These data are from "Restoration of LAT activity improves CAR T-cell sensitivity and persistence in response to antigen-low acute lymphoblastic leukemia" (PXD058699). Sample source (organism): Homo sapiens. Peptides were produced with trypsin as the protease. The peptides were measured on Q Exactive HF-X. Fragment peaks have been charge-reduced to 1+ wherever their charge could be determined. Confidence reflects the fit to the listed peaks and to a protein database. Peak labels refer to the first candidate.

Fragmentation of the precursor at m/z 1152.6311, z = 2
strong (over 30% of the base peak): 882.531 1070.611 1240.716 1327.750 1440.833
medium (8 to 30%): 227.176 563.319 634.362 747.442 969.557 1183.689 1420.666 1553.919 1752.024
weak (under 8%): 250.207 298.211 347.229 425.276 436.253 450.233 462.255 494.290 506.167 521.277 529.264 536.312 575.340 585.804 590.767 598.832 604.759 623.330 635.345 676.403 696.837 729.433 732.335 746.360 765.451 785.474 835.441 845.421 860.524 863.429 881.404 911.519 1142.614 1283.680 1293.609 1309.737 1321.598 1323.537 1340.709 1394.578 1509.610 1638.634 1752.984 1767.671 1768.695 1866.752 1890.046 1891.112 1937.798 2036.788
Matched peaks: 227.176 b2, 298.211 b3, 347.229 y3, 425.276 internal-PTLI, 462.255 y4, 536.312 internal-PPLLD, 575.340 y5, 732.335 b7-H2O, 765.451 b8-H3PO4, 785.474 y7, 845.421 b8-H2O, 863.429 b8, 882.531 y8, 969.557 y9, 1070.611 y10, 1183.689 y11, 1240.716 y12, 1309.737 y13-H2O, 1327.750 y13, 1440.833 y14, 1553.919 y15, 1752.024 y17
Top candidate: LIASS(+79.97)PTLISGITSPPLLDSIK at M+1 (75%) or LIAS(+79.97)SPTLISGITSPPLLDSIK at M+1 (20%)
Positional isomers that this scan does not fully resolve.